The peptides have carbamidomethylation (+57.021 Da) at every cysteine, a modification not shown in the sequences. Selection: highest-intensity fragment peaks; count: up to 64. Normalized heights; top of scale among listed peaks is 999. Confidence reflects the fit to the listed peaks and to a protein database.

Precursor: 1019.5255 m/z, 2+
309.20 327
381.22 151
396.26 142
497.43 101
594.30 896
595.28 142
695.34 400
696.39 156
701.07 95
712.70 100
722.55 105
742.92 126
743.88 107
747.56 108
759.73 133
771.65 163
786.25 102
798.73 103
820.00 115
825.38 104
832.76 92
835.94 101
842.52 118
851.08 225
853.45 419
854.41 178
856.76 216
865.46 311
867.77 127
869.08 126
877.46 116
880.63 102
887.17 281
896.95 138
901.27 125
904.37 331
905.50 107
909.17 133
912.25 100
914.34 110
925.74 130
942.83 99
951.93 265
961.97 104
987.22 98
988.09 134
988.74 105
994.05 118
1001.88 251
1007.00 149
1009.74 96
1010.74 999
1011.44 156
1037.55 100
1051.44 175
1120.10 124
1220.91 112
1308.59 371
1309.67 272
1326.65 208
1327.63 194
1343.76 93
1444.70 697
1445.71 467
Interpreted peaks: {"y3 +PGK[+8.0142]": 309.20, "y4 +S": 396.26, "y6 +PT": 594.30, "y13": 1343.76, "y17++": 887.17, "b6": 695.34, "b8 +SA": 853.45, "b10 +PT": 1051.44, "b12 +QE": 1308.59, "b13 +K[+8.0142]": 1444.70, "b16++ +PTS": 865.46, "y13-NH3": 1326.65, "a8": 825.38, "parent-H2O++": 1010.74, "y6 13C": 595.28, "b6 13C": 696.39, "b8 13C": 854.41, "b12 13C": 1309.67, "y13-NH3 13C": 1327.63, "b13 13C": 1445.71}
Rank 1: R[+10.0083]VGEQDSAPTQEK[+8.0142]PTSPGK[+8.0142]
Assignment confidence: 0.99
Modified residues: a heavy SILAC label on R1, a heavy SILAC label on K13 and a heavy SILAC label on K19
Chemical formula: C65[13C]18H138N18[15N]8O32
Theoretical neutral mass: 2037.0337 Da
Mass error: +1.3 ppm
Bonds covered: 8 of 18
Protein match: Sorbin and SH3 domain-containing protein 1 (SORBS1, Q9BX66)
Residues: 335-353
Measured neutral mass: 2037.036 Da

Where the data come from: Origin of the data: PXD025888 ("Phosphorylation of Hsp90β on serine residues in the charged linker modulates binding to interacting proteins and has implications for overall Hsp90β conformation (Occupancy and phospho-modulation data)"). Organism: Homo sapiens. The peptides were measured on Orbitrap Fusion. Low-resolution MS/MS; allow 0.5 m/z on fragment masses.